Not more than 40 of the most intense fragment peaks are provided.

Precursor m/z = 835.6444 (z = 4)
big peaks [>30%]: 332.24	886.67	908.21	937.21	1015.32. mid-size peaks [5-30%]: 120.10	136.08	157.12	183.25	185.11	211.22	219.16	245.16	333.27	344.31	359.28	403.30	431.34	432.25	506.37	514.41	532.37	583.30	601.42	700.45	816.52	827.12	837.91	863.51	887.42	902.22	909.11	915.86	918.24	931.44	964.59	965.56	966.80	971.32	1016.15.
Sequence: SPFVTSPISM[+15.9949]TM[+15.9949]PPHGSLQGYQTYGHFPSR
Assignment confidence: 90%
Mods: oxidation on M10 and oxidation on M12; Calculated monoisotopic mass: 3338.5489 Da; Explained intensity: 69%; Cleavages seen: 14 of 29; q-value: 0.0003; Observed mass: 3338.548 Da; Stretches of unproven order: S1-P2, P7-I8, S9-M12, H15-Q22, G25-H26, P28-R30
Peak annotations: immonium F at 120.10 | immonium Y at 136.08 | a2 or y1-H2O at 157.12 | b2 at 185.11 | y2-NH3 at 245.16 | b3 at 332.24 | y3 at 359.28 | a4 at 403.30 | b4 at 431.34 | y4 at 506.37 | b5-H2O at 514.41 | b5 at 532.37 | b6-H2O at 601.42 | y6 at 700.45 | y22³⁺ at 837.91 | y7 at 863.51 | y24³⁺ at 908.21 | y16²⁺ at 918.24 | y25³⁺ at 937.21 | y8 at 964.59 | y8 isotope at 965.56 | y17²⁺ at 966.80 | y18²⁺ at 1015.32

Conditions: MS instrument: Orbitrap Fusion ETD | fragmentation: HCD. MS2 resolution: low (0.5 m/z tolerance). No biological sample was used; the peptides were synthesised.